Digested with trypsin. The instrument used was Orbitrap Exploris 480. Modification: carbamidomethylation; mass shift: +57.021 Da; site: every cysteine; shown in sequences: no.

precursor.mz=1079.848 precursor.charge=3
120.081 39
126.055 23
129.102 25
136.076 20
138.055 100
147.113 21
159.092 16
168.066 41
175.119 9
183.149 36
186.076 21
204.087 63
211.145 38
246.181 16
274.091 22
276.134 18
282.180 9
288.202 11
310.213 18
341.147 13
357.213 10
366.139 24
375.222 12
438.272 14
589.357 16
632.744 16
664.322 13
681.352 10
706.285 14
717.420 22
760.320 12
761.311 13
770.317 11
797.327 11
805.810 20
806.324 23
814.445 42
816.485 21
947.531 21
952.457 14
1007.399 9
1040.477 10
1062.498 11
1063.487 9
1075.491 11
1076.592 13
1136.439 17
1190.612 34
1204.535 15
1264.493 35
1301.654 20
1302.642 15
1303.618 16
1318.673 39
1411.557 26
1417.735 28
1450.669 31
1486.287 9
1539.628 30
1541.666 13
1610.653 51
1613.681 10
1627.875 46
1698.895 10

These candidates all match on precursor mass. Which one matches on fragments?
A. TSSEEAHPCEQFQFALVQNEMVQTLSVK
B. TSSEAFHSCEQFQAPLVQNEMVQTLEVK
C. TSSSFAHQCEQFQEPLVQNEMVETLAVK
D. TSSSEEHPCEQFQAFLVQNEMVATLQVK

B - TSSEAFHSCEQFQAPLVQNEMVQTLEVK.

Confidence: 99%
Assignments:
147.113 y1
246.181 y2
375.222 y3
589.357 y5
717.420 y6
816.485 y7
947.531 y8
1190.612 y10
1318.673 y11
1417.735 y12
1627.875 y14
814.445 y14²⁺
1698.895 y15
760.320 b7
1007.399 b9
1136.439 b10
1264.493 b11
632.744 b11²⁺
1411.557 b12
706.285 b12²⁺
1539.628 b13
770.317 b13²⁺
1610.653 b14
129.102 y1-H2O
357.213 y3-H2O
1301.654 y11-NH3
761.311 b13-H2O²⁺
797.327 b14-NH3²⁺
183.149 PL-CO internal
211.145 PL internal
276.134 QF internal
282.180 APL internal
310.213 PLV internal
438.272 PLVQ internal
120.081 immonium F